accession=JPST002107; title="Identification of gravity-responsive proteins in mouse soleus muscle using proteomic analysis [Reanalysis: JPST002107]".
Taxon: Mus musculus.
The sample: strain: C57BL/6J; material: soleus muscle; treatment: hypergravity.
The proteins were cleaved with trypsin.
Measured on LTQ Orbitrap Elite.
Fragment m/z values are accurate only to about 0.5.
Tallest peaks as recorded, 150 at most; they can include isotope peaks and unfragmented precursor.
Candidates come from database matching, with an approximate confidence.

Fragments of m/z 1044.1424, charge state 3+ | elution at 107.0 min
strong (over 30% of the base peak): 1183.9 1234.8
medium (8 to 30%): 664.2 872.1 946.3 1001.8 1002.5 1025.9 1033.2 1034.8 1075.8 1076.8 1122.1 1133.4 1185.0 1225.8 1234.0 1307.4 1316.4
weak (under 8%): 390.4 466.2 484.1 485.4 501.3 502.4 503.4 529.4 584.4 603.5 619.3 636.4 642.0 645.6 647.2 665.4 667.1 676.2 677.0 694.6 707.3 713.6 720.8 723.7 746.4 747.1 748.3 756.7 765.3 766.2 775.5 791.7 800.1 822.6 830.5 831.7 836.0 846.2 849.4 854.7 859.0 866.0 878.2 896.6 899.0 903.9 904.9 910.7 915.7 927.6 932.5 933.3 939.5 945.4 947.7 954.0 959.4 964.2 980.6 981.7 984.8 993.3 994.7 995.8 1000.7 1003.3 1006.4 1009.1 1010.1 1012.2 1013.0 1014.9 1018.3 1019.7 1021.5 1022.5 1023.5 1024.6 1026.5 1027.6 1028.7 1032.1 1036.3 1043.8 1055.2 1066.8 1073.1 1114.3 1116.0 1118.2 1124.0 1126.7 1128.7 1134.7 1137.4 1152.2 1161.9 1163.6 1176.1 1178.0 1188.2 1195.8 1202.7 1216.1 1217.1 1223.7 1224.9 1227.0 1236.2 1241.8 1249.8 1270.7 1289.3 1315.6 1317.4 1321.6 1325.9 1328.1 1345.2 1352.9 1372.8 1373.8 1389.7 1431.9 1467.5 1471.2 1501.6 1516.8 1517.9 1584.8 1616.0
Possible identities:
#1 C[+39.9949]NENYTTDFIFNLYSEEGKGIFDSRK (long shot)
Precursor neutral mass: 3129.405 Da
Peak assignments: y7 at 822.6, y15++ at 872.1, y17++ at 1002.5, y18++ at 1075.8, y19++ at 1133.4, y21++ at 1234.0, b5 at 664.2, y20++ or b20++ at 1183.9, b5 isotope at 665.4